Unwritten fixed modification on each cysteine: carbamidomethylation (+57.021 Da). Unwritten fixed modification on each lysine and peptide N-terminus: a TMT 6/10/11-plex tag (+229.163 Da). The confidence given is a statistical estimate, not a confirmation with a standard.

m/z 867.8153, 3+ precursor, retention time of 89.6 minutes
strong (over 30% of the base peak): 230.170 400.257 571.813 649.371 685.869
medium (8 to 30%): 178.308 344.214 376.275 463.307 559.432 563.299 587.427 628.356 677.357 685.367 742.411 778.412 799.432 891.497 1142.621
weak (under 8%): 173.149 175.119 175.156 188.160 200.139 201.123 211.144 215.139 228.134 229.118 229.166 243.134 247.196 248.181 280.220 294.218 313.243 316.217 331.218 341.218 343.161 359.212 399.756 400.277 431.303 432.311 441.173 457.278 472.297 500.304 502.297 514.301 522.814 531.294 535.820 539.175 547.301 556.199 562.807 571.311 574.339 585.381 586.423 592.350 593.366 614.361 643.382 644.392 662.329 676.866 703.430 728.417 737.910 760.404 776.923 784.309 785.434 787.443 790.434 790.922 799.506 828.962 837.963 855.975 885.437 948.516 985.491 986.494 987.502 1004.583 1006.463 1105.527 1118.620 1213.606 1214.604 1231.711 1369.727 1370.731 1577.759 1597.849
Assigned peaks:
ion	m/z
y1 +K	376.275
y2 +S	463.307
y3 +E	592.350
y4 +G	649.371
y5 +E	778.412
y6 +L	891.497
y7 +L	1004.583
y8 +N	1118.620
y9 +L	1231.711
b1 +K	587.427
b1^2+	294.218
b3 +PD	799.506
b3^2+	400.257
b4^2+ +N	457.278
b5^2+ +N	514.301
b6 +D	1142.621
b6^2+	571.813
b7^2+ +I	628.356
b8 +D	1370.731
b8^2+	685.869
b9^2+ +L	742.411
b10 +N	1597.849
b10^2+	799.432
b11^2+ +L	855.975
y3-18	574.339
y5-18	760.404
b6-18^2+	562.807
b6-17^2+	563.299
b8-18^2+	676.866
b8-17^2+	677.357
b10-18^2+	790.434
b10-17^2+	790.922
a1	559.432
int LN-28	200.139
int DI-28	201.123
int LE-28	215.139
int LN	228.134
int DI	229.118
int LE	243.134
int LNL	341.218
int NDI	343.161
int PDNN	441.173
int PDNND	556.199
cleaved tag	230.170
Top hit: KPDNNDIDLNLLEGESK
Estimated confidence: firm, 99%
Calculated mass: 2600.4266 Da; Matched intensity: 75%; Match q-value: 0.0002; Species: Mus musculus; Measured neutral mass: 2600.424 Da; Termini: one end was not made by the enzyme; Order not fixed by the main ion series: P2-D3

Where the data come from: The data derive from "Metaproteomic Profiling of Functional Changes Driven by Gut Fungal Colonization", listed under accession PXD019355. The sample analysed here came from Mus musculus. Sample conditions: material: jejunal tissue. Proteolysis: trypsin. MS/MS on Orbitrap Fusion Lumos, fragmentation by HCD.